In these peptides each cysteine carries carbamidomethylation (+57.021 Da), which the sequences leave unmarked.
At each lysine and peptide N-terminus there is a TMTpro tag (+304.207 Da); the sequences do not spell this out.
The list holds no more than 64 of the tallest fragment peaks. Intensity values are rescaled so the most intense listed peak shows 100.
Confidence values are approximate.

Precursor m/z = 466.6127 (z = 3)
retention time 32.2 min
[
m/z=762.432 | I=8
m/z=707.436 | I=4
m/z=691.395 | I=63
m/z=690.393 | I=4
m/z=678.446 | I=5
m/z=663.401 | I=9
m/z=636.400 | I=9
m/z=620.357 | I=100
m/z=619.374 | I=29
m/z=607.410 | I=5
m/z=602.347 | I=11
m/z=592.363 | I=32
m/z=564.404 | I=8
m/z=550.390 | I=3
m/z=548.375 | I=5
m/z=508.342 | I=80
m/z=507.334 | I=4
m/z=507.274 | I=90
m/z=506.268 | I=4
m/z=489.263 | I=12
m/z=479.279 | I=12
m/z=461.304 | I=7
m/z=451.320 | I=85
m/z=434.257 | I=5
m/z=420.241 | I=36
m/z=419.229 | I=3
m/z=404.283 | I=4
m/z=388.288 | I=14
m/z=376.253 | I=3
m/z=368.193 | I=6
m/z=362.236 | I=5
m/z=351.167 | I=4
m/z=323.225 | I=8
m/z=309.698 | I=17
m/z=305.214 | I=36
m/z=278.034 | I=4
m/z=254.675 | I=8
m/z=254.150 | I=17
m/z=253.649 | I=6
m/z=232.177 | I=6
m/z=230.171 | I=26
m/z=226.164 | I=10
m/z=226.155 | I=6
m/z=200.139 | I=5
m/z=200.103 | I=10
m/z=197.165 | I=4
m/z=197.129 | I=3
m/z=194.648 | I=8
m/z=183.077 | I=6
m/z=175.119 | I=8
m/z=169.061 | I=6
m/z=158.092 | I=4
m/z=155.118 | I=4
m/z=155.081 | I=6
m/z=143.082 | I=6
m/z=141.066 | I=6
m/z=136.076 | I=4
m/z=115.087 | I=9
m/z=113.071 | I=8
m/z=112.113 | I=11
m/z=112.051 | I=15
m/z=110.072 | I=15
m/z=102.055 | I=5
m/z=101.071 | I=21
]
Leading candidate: DSLAAQGK (prob. 0.99)
Calculated mass: 1396.8171 Da | Mass error: -0.6 ppm | Matched intensity: 70% | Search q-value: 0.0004 | Observed mass: 1396.816 Da | Order taken from the database: none
Interpreted peaks: 101.07 imm. Q, 115.09 internal AA-CO, 143.08 internal AA, 200.10 internal AQ, 226.16 y1 2+, 254.68 y2 2+, 305.21 tag ion, 420.24 b1, 451.32 y1, 479.28 a2, 489.26 b2-H2O, 507.27 b2, 508.34 y2, 592.36 a3, 602.35 b3-H2O, 619.37 y3-NH3, 620.36 b3, 636.40 y3, 663.40 a4, 691.40 b4, 707.44 y4, 762.43 b5

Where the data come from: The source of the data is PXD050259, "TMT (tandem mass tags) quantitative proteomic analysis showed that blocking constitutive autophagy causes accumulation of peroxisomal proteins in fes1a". Sample: Arabidopsis thaliana. Sample details: material: seedlings; medium: MS solid medium. Digestion of the proteins employed trypsin. MS2 spectra: HCD, acquired on Q Exactive HF.